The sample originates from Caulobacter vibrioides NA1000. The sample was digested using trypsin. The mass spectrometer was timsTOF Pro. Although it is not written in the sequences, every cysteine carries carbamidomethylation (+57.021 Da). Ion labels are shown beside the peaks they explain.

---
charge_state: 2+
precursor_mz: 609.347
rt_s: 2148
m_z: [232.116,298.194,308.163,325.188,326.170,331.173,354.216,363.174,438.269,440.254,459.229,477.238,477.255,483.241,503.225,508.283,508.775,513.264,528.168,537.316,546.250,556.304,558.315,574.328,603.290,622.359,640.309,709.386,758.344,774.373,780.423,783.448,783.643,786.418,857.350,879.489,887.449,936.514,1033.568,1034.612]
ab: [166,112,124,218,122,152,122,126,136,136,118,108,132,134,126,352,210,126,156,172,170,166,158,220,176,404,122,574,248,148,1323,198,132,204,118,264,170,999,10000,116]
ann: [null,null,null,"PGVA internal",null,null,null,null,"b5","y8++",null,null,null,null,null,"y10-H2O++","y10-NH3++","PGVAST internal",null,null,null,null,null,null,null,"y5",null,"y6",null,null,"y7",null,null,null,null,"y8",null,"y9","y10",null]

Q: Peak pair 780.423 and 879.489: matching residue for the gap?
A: It works out to 99.066, which fits valine (V) (residue mass 99.068).

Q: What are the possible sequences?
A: AIPGVASTFNLK 99%

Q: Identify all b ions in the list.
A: b5.

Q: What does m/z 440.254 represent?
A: m/z 440.254 represents y8++, namely the last 8 residues (VASTFNLK), charge 2+.

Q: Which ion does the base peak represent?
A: The peak at m/z 1033.568 is y10: the last 10 residues (PGVASTFNLK), charge 1+.

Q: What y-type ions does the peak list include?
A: y5, y6, y7, y8, y9 and y10.